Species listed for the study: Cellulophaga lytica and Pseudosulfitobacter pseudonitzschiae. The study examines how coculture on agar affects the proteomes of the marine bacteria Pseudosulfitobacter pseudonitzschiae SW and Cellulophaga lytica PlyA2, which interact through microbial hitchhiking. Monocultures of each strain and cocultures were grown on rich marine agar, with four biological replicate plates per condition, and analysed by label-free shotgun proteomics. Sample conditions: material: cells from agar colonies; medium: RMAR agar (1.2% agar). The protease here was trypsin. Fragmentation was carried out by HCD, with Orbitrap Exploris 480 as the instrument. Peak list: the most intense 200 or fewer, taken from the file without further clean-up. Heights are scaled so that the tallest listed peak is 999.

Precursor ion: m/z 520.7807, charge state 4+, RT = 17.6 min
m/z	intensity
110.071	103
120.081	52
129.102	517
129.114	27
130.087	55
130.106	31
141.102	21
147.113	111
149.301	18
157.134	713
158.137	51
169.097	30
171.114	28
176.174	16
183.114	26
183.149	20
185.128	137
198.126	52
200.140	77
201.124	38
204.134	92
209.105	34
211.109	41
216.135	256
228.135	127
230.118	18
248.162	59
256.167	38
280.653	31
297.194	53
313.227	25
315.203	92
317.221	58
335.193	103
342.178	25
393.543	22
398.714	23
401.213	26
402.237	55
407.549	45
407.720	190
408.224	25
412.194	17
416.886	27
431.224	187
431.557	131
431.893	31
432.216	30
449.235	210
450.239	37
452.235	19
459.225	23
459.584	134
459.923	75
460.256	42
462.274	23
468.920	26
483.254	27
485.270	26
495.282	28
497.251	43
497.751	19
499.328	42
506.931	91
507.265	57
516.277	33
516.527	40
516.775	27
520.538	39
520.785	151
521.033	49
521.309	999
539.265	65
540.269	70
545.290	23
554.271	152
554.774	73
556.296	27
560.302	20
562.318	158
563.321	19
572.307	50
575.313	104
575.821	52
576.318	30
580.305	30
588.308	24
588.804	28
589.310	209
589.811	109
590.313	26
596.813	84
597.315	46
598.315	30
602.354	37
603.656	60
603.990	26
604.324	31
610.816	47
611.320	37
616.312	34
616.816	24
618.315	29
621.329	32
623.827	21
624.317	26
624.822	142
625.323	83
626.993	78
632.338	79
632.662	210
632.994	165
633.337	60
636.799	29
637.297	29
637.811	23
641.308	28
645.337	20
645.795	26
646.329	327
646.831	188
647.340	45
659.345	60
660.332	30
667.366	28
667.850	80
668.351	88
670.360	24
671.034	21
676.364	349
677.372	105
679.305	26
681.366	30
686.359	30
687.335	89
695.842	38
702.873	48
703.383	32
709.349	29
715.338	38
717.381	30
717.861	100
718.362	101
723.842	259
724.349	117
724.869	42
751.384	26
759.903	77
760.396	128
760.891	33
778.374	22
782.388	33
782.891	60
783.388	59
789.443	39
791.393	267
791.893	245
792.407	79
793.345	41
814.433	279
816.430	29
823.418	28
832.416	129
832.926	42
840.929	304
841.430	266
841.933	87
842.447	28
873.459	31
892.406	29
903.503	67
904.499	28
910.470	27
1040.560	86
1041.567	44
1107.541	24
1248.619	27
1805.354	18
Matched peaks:
m/z 147.11: y1
m/z 248.16: y2
m/z 335.19: y3
m/z 449.24: y4
m/z 562.32: y5
m/z 676.36: y6
m/z 789.44: y7
m/z 903.50: y8
m/z 556.30: y10++
m/z 624.82: y11++
m/z 416.89: y11+++
m/z 717.86: y13++
m/z 791.39: y14++
m/z 840.93: y15++
m/z 603.66: y16+++
m/z 632.66: y17+++
m/z 670.36: y18+++
m/z 185.13: b2
m/z 499.33: b5
m/z 485.27: b9++
m/z 1040.56: b10
m/z 589.31: b11++
m/z 646.33: b12++
m/z 431.22: b12+++
m/z 702.87: b13++
m/z 468.92: b13+++
m/z 759.90: b14++
m/z 506.93: b14+++
m/z 816.43: b15++
m/z 873.46: b16++
m/z 645.34: b18+++
m/z 129.10: y1-H2O
m/z 130.09: y1-NH3
m/z 432.22: y4-NH3
m/z 545.29: y5-NH3
m/z 659.35: y6-NH3
m/z 616.31: y11-NH3++
m/z 709.35: y13-NH3++
m/z 782.39: y14-H2O++
m/z 782.89: y14-NH3++
m/z 832.42: y15-NH3++
m/z 814.43: b8-H2O
m/z 407.72: b8-H2O++
m/z 580.31: b11-H2O++
m/z 637.81: b12-NH3++
m/z 751.38: b14-NH3++
m/z 157.13: a2
m/z 516.28: prec-H2O++++
m/z 516.53: prec-NH3++++
m/z 183.11: int(IS-H2O)
m/z 198.13: int(SK-H2O)
m/z 200.14: int(NI-CO)
m/z 201.12: int(IS)
m/z 209.11: int(HA)
m/z 216.14: int(SK)
m/z 228.14: int(NI)
m/z 297.19: int(SKV-H2O)
m/z 315.20: int(SKV)
m/z 342.18: int(NIN)
m/z 462.27: int(SKVF)
m/z 110.07: imm H
m/z 120.08: imm F
m/z 130.11: y1-H2O 13C
m/z 158.14: a2 13C
m/z 408.22: b8-H2O++ 13C
m/z 431.56: b12+++ 13C
m/z 431.89: b12+++ 13C2
m/z 450.24: y4 13C
m/z 507.27: b14+++ 13C
m/z 516.78: prec-NH3++++ 13C
m/z 563.32: y5 13C
m/z 589.81: b11++ 13C
m/z 590.31: b11++ 13C2
m/z 603.99: y16+++ 13C
m/z 604.32: y16+++ 13C2
m/z 616.82: y11-NH3++ 13C
m/z 625.32: y11++ 13C
m/z 632.99: y17+++ 13C
m/z 646.83: b12++ 13C
m/z 677.37: y6 13C
m/z 718.36: y13++ 13C
m/z 783.39: y14-NH3++ 13C
m/z 791.89: y14++ 13C
m/z 841.43: y15++ 13C
m/z 841.93: y15++ 13C2
m/z 904.50: y8 13C
m/z 1041.57: b10 13C
Possible identities:
  AISKVFGEHAHNININSTK 0.99
Modified residues: none | Molecular formula: C91H146N28O28 | Precursor error: +3.6 ppm | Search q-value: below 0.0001 | Protein match: 3-oxoacyl-[acyl-carrier-protein] synthase 2 (Celly_1253, F0RGQ2) | Species: Cellulophaga lytica | Neutral mass: 2079.094 Da